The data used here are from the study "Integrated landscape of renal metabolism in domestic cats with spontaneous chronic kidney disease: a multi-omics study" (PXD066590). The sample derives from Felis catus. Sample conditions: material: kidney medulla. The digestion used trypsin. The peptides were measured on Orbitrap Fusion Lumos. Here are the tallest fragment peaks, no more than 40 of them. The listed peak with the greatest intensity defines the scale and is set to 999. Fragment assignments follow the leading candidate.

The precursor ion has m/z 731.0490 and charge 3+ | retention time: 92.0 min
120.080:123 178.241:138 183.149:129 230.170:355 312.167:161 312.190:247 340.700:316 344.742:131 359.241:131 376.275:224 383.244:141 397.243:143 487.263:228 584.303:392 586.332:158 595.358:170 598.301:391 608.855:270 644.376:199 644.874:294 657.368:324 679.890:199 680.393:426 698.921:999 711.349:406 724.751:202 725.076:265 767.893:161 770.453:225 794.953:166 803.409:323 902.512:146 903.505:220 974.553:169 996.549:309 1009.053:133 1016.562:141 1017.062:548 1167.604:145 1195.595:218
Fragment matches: 120.080 (immonium F), 230.170 (intact tag), 312.167 (y3-NH3), 487.263 (y5), 586.332 (y6), 598.301 (b8++), 644.376 (b3-H2O), 657.368 (y7), 711.349 (b10++), 767.893 (b11++), 770.453 (y8), 803.409 (b12++), 996.549 (y10), 1167.604 (a8), 1195.595 (b8)
Call: (tmt)-FREEFGAEPELAVSAPGR
How sure: 90%
Not ruled out: nothing close
Formula: C95[13C]4H152N25[15N]O30
Explained intensity: 37%
Bonds covered: 5 of 17
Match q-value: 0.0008
Organism: Felis catus
Cleavage: one end was not made by the enzyme
Order taken from the database: F1-E8, P9-E10, S14-R18